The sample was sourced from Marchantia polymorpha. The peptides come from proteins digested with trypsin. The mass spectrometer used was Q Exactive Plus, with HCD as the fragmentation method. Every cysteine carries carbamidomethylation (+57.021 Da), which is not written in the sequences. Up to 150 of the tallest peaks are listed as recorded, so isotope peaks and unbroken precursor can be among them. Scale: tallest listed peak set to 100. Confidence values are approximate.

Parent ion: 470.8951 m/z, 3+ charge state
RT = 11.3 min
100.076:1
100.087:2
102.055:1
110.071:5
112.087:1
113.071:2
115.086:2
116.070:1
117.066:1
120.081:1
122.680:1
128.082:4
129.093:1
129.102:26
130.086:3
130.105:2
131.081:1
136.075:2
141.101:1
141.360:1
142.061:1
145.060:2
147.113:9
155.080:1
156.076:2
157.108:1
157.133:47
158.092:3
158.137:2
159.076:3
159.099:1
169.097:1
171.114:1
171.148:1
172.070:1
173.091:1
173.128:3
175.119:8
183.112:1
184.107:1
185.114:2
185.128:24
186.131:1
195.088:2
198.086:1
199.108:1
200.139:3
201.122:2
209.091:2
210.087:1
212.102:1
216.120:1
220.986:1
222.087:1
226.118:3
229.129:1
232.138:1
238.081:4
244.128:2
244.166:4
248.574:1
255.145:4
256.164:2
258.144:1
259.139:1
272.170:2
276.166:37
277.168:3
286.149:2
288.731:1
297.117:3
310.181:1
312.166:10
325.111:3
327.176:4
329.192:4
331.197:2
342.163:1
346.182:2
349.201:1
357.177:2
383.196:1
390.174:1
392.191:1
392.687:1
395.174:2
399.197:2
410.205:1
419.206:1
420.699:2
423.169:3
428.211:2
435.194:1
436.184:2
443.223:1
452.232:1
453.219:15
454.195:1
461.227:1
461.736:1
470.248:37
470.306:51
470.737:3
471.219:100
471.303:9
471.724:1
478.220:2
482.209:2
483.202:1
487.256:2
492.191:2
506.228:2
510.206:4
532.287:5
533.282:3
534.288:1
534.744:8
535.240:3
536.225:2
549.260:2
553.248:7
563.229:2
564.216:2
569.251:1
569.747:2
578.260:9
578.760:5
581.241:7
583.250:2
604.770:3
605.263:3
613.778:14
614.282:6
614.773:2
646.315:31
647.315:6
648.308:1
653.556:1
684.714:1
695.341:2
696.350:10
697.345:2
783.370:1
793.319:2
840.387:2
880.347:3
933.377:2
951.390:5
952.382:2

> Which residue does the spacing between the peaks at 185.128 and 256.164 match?
The spacing comes out at 71.036. That corresponds to alanine (A), residue mass 71.037.

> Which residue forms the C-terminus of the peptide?
Arginine, i.e. R.

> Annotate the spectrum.
- imm(H), 110.071
- imm(R-NH3), 112.087
- internal SG-CO, 117.066
- internal AS-CO, 131.081
- internal PA-CO, 141.101
- internal SG, 145.060
- y1-H2O, 157.108
- a2, 157.133
- y1-NH3, 158.092
- a2 iso1, 158.137
- internal AS, 159.076
- internal PA, 169.097
- internal GN, 172.070
- y1, 175.119
- b2, 185.128
- b2 iso1, 186.131
- internal GH, 195.088
- b3, 256.164
- y2-NH3, 259.139
- y2, 276.166
- y2 iso1, 277.168
- y7²⁺, 392.191
- y8²⁺, 420.699
- y4, 478.220
- y10²⁺, 506.228
- y11²⁺, 534.744
- y5, 549.260
- y12-H2O²⁺, 569.251
- y12-NH3²⁺, 569.747
- y12²⁺, 578.260
- y12²⁺ iso1, 578.760
- y13-H2O²⁺, 604.770
- y13-NH3²⁺, 605.263
- y13²⁺, 613.778
- y13²⁺ iso1, 614.282
- y6, 646.315
- y6 iso1, 647.315
- y7, 783.370
- y8, 840.387

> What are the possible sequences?
ALASGGNGHPASDTR, probability 0.99

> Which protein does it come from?
HECT-type E3 ubiquitin transferase (AXG93_3857s1340, A0A176W5Q2), residues 2162 to 2176 (other genes whose proteins hold it: 1).